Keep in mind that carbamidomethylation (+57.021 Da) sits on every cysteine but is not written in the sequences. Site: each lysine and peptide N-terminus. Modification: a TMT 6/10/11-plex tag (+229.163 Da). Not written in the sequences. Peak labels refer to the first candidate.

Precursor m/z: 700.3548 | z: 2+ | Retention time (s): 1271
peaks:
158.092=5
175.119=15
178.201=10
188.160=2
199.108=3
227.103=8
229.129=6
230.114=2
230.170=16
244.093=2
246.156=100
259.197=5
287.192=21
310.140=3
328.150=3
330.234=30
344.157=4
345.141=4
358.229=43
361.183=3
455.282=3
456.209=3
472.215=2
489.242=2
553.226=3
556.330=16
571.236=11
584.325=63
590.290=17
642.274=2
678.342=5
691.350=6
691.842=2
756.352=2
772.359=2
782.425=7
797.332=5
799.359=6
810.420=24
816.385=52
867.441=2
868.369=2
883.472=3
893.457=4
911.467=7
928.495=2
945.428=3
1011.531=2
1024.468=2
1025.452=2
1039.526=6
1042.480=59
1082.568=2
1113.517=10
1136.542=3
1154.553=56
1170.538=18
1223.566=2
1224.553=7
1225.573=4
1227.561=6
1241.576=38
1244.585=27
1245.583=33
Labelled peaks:
175.119: y_1 +R
246.156: y_2 +A
361.183: y_3 +D
489.242: y_4 +Q
590.290: y_5 +T
816.385: y_7 +PE
945.428: y_8 +E
1042.480: y_9 +P
1113.517: y_10 +A
287.192: b_1 +G
358.229: b_2 +A
455.282: b_3 +P
584.325: b_4 +E
810.420: b_6 +PE
911.467: b_7 +T
1039.526: b_8 +Q
1154.553: b_9 +D
158.092: y_1-NH3
229.129: y_2-NH3
344.157: y_3-NH3
472.215: y_4-NH3
799.359: y_7-NH3
1024.468: y_9-H2O
1025.452: y_9-NH3
893.457: b_7-H2O
1136.542: b_9-H2O
259.197: a_1
330.234: a_2
556.330: a_4
782.425: a_6
883.472: a_7
1011.531: a_8
691.350: prec-H2O(2+)
691.842: prec-NH3(2+)
199.108: int PE-CO
227.103: int PE
230.114: int TQ
244.093: int QD
310.140: int PET-H2O
328.150: int PET
345.141: int TQD
456.209: int PETQ
571.236: int PETQD
642.274: int PETQDA
230.170: intact tag
What it could be: {"GAPEPETQDAR": "near certain"}
Calculated monoisotopic mass: 1398.6942 Da; Share of listed intensity explained: 79%; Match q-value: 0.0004; Source protein: NAD-dependent protein deacylase sirtuin-5, mitochondrial (Sirt5, Q8K2C6); Residues: 188-198; Stretches of unproven order: P5-E6

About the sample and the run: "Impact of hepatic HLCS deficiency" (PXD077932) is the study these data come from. Sample from Mus musculus. The digest was prepared with trypsin. Instrument: Orbitrap Fusion Lumos; fragmentation: HCD.